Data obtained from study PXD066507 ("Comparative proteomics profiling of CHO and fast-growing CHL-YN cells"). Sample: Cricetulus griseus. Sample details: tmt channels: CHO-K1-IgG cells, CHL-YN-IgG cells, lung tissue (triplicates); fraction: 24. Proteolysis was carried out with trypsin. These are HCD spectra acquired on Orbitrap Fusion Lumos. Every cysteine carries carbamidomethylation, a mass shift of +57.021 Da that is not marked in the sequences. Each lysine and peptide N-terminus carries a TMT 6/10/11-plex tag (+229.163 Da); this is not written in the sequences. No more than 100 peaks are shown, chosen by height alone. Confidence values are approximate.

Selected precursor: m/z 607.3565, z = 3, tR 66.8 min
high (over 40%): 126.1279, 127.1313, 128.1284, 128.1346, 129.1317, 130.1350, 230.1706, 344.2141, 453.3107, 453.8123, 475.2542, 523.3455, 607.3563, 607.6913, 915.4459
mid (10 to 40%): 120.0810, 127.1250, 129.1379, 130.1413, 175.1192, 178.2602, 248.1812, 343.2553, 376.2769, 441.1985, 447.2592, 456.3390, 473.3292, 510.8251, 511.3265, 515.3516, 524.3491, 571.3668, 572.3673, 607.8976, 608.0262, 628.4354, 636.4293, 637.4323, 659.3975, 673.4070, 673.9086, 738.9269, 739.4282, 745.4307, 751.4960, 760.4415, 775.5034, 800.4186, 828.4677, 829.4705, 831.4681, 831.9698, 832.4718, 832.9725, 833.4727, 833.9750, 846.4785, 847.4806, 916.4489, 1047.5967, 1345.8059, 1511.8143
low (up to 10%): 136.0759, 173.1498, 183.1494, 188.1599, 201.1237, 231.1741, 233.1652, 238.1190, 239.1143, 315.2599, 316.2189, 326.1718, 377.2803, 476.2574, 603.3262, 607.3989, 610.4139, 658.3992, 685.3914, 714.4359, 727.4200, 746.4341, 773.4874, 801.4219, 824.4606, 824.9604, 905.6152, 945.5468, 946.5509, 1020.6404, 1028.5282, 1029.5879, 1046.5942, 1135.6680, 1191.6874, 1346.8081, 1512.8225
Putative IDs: {"NMPIDDLFLKR": "99%"}
PTMs: only the fixed ones; Molecular formula: C77[13C]8H140N18[15N]2O21S; Theoretical neutral mass: 1819.0432 Da; Precursor mass error: +2.5 ppm; Intensity explained: 69%; Backbone bonds with an ion: 7 of 10; Protein: Leucine-rich PPR motif-containing protein, mitochondrial (Lrpprc, G3GV47); Residues: 1346-1356; Protein's organism: Cricetulus griseus; Order taken from the database: P3-I4, F8-K10
Peak identities: 230.1706 = tag ion | 127.1313 = reporter | 128.1346 = reporter | 130.1350 = reporter | 453.3107 = y5++ | 607.6913 = p+++ isotope | 607.3563 = p+++ | 129.1317 = reporter | 126.1279 = reporter | 475.2542 = b2 | 915.4459 = b6 | 128.1284 = reporter | 344.2141 = b1 | 453.8123 = y5++ isotope | 510.8251 = y6++ | 673.4070 = y9++ | 120.0810 = imm. F | 175.1192 = y1 | 800.4186 = b5 | 673.9086 = y9++ isotope | 447.2592 = a2 | 916.4489 = b6 isotope | 511.3265 = y6++ isotope | 608.0262 = p+++ 2nd isotope | 1345.8059 = y9 | 129.1379 = reporter | 628.4354 = y3-NH3 | 775.5034 = y4-NH3 | 738.9269 = y10++ | 127.1250 = reporter | 515.3516 = y2-NH3 | 130.1413 = reporter | 441.1985 = int. PIDD | 739.4282 = y10++ isotope | 1346.8081 = y9 isotope | 476.2574 = b2 isotope | 801.4219 = b5 isotope | 685.3914 = b4 | 905.6152 = y5 | 1028.5282 = b7 | 316.2189 = a1 | 1020.6404 = y6 | 231.1741 = tag ion isotope | 326.1718 = int. PID | 1135.6680 = y7
Further peaks fit a co-eluting peptide: LLDSSTVTHLFK (3+), giving 376.2769 = y1 | 456.3390 = b2 | 523.3455 = y2 | 571.3668 = b3 | 636.4293 = y3 | 658.3992 = b4 | 745.4307 = b5 | 773.4874 = y4 | 846.4785 = b6 | 945.5468 = b7 | 1046.5942 = b8